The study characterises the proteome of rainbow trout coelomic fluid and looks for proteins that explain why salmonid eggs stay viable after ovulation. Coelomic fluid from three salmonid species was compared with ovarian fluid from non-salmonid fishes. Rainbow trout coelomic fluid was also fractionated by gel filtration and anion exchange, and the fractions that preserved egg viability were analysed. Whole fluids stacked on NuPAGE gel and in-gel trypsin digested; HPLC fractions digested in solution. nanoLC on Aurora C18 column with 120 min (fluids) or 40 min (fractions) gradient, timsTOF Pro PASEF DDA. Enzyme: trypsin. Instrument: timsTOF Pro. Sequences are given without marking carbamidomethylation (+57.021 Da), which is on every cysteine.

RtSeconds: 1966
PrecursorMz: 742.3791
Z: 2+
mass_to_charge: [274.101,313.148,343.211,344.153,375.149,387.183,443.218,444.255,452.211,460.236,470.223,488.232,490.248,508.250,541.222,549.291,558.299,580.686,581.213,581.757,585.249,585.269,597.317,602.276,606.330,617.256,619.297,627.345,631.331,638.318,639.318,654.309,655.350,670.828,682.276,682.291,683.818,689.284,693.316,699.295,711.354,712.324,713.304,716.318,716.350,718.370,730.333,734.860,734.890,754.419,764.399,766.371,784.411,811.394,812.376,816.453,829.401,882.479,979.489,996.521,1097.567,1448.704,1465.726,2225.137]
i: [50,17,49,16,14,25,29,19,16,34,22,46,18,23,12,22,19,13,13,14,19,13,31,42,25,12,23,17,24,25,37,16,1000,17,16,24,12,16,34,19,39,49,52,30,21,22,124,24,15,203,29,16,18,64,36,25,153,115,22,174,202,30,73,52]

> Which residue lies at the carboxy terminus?
R, that is, arginine.

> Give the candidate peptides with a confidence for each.
SDALTNQVPNTPAR, probability 99%

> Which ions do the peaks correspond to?
343.211 [y3], 444.255 [y4], 558.299 [y5], 655.350 [y6], 754.419 [y7], 882.479 [y8], 996.521 [y9], 1097.567 [y10], 549.291 [y10++], 274.101 [b3], 387.183 [b4], 488.232 [b5], 602.276 [b6], 730.333 [b7], 829.401 [b8], 638.318 [y6-NH3], 979.489 [y9-NH3], 490.248 [y9-NH3++], 597.317 [y11-NH3++], 470.223 [b5-H2O], 585.249 [b6-NH3], 712.324 [b7-H2O], 713.304 [b7-NH3], 811.394 [b8-H2O], 812.376 [b8-NH3], 460.236 [a5], 313.148 [int PNT], 344.153 [int TNQ]

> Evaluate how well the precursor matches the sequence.
m/z calculated: 742.3786. Resulting error: +0.7 ppm.

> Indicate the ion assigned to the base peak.
At m/z 655.350 the ion is y6, which denotes the last 6 residues (PNTPAR), charge 1+.

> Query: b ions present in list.
b3, b4, b5, b6, b7 and b8.

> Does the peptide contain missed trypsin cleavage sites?
None were missed.